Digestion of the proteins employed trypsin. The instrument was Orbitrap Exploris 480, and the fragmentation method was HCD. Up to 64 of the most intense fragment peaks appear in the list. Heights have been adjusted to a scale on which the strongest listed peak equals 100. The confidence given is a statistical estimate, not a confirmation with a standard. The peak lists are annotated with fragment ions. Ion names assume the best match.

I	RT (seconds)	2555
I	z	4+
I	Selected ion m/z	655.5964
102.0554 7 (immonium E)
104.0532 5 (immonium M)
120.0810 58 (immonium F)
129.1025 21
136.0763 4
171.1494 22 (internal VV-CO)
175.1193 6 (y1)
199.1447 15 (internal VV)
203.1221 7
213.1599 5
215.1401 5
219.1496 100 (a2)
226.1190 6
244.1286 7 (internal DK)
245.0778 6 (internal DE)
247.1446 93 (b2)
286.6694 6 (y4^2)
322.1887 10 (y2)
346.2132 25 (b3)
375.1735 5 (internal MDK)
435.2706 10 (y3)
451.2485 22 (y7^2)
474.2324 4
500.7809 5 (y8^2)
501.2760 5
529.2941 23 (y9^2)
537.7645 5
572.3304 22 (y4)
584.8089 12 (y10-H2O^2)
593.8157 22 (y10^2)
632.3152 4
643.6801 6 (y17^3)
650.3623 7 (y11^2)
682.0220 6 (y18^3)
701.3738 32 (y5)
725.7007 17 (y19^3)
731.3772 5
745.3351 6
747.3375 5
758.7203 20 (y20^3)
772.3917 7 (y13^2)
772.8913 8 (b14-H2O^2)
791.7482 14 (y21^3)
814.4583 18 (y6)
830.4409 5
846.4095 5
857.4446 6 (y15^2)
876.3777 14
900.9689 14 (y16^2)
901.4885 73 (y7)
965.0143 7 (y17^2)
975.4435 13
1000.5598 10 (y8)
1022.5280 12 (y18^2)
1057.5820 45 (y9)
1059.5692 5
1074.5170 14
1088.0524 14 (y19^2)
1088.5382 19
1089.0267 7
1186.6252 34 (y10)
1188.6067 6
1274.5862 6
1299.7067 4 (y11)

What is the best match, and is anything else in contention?
VFVVMDKSGIDEIEGVSIEHLFR
Probability correct: 99%
Could also be: nothing close